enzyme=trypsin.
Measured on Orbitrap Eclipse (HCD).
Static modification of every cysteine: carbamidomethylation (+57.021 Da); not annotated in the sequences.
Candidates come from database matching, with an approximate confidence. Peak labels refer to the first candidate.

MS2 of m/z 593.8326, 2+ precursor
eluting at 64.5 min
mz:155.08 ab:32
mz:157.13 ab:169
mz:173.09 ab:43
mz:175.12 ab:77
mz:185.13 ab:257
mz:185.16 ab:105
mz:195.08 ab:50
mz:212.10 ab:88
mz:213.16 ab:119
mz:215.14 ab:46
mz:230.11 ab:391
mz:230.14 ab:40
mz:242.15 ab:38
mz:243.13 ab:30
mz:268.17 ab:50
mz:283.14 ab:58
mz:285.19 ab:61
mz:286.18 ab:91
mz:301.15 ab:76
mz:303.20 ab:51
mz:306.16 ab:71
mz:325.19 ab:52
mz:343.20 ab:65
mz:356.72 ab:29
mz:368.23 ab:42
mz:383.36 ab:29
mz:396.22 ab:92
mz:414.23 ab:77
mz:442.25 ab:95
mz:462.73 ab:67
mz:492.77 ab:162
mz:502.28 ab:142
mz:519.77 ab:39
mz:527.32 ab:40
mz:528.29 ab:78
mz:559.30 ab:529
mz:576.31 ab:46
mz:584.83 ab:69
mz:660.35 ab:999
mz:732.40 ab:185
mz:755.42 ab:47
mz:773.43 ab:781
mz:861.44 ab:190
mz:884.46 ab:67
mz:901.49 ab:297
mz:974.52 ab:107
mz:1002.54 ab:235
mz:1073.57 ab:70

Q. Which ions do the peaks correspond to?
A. 175.12 -> y1 | 306.16 -> y2 | 502.28 -> y4 | 559.30 -> y5 | 660.35 -> y6 | 773.43 -> y7 | 901.49 -> y8 | 1002.54 -> y9 | 1073.57 -> y10 | 185.13 -> b2 | 286.18 -> b3 | 414.23 -> b4 | 527.32 -> b5 | 755.42 -> y7-H2O | 884.46 -> y8-NH3 | 442.25 -> y8-H2O 2+ | 492.77 -> y9-H2O 2+ | 528.29 -> y10-H2O 2+ | 268.17 -> b3-H2O | 396.22 -> b4-H2O | 157.13 -> a2 | 584.83 -> p-H2O 2+ | 155.08 -> internal GP | 173.09 -> internal AT | 212.10 -> internal TQ-H2O | 215.14 -> internal LT | 230.11 -> internal TQ | 242.15 -> internal QL | 283.14 -> internal ATQ-H2O | 301.15 -> internal ATQ | 325.19 -> internal TQL-H2O | 343.20 -> internal TQL

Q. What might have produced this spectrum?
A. LATQLTGPVMR
Conf.: 99%

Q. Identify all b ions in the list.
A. b2, b3, b4 and b5.

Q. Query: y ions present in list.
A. y1, y2, y4, y5, y6, y7, y8, y9 and y10.

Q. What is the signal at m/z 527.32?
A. mz=527.32; ion=b5; description=the first 5 residues (LATQL), charge 1+